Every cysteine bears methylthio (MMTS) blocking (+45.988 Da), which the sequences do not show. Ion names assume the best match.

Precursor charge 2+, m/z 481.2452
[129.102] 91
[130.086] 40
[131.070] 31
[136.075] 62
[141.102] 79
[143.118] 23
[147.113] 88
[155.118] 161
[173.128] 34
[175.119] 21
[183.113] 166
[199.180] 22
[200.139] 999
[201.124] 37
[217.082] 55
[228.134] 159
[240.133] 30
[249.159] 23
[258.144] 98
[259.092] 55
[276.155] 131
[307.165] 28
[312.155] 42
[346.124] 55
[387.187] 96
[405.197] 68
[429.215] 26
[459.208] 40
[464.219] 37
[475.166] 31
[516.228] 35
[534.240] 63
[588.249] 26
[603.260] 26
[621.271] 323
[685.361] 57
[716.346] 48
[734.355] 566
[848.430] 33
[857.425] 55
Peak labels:
- 129.10: y1-H2O
- 130.09: y1-NH3
- 147.11: y1
- 173.13: internal-LS-CO
- 183.11: internal-LS-H2O
- 200.14: a2
- 201.12: internal-LS
- 217.08: internal-SE
- 228.13: b2
- 258.14: y2-H2O
- 259.09: internal-EE
- 276.16: y2
- 346.12: internal-SEE
- 387.19: y3-H2O
- 405.20: y3
- 459.21: internal-LSEE
- 475.17: internal-SEEE
- 516.23: y4-H2O
- 534.24: y4
- 603.26: y5-H2O
- 621.27: y5
- 716.35: y6-H2O
- 734.36: y6
Candidates, best first:
1) NILSEEEK (confidence 0.99)
Mods: none | Chemical formula: C40H68N10O17 | Precursor error: -0.6 ppm | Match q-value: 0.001 | Observed mass: 960.476 Da | Residues the ladder does not order: N1-I2

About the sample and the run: The biological source of the sample is Marchantia polymorpha. The proteins were cleaved with trypsin. The spectra come from Orbitrap Exploris 480, and fragmentation was by HCD.